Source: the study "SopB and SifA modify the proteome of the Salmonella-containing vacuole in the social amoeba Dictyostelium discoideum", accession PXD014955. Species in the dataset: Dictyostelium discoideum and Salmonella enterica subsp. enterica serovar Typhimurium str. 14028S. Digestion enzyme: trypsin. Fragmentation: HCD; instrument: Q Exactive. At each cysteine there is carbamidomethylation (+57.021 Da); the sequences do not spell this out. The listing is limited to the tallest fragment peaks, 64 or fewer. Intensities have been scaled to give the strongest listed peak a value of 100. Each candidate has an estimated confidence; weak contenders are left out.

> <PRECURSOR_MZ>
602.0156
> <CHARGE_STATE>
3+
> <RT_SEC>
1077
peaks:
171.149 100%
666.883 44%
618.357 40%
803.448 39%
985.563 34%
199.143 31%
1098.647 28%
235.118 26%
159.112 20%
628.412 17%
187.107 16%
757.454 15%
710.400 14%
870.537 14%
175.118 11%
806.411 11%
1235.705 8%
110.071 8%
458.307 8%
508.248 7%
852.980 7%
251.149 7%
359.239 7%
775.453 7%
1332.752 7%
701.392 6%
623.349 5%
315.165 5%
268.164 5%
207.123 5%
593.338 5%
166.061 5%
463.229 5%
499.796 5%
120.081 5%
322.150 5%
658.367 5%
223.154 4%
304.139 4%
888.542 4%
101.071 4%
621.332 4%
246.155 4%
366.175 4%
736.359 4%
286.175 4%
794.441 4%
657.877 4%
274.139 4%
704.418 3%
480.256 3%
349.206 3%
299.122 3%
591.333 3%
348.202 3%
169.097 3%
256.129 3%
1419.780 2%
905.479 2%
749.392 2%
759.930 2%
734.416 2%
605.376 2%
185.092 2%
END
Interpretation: VVSVSPHLDIEGLVIAR, probability 0.99
PTMs: none | Formula: C81H138N22O24 | Intensity explained: 80% | Bonds covered: 15 of 16 | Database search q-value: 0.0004 | Protein match: PDZ domain-containing protein (sort1, Q54GL5) | Measured neutral mass: 1803.025 Da | Order not fixed by the main ion series: G12-L13
Assignments:
171.149 → a2+
666.883 → y12++
618.357 → y11++
803.448 → y15++
985.563 → y9+
199.143 → b2+
1098.647 → y10+
235.118 → int(PH)
628.412 → y6+
757.454 → y7+
710.400 → y13++
870.537 → y8+
175.118 → y1+
1235.705 → y11+
110.071 → immonium H
458.307 → y4+
852.980 → y16++
251.149 → int(HL)
359.239 → y3+
1332.752 → y12+
701.392 → y13-H2O++
268.164 → b3-H2O+
207.123 → int(PH-CO)
463.229 → int(PHLD)
322.150 → int(SPH)
658.367 → y12-NH3++
223.154 → int(HL-CO)
304.139 → int(SPH-H2O)
246.155 → y2+
366.175 → int(HLD)
286.175 → b3+
794.441 → y15-H2O++
657.877 → y12-H2O++
274.139 → int(SVS)
348.202 → int(PHL)
256.129 → int(SVS-H2O)
1419.780 → y13+
759.930 → y14++
185.092 → int(SP)
Probably mixed in: SVQLAIEITTK (2+), giving b2+ 187.107, b3+ 315.165, y3+ 349.206, y5+ 591.333, y6+ 704.418, y7+ 775.453, y8+ 888.542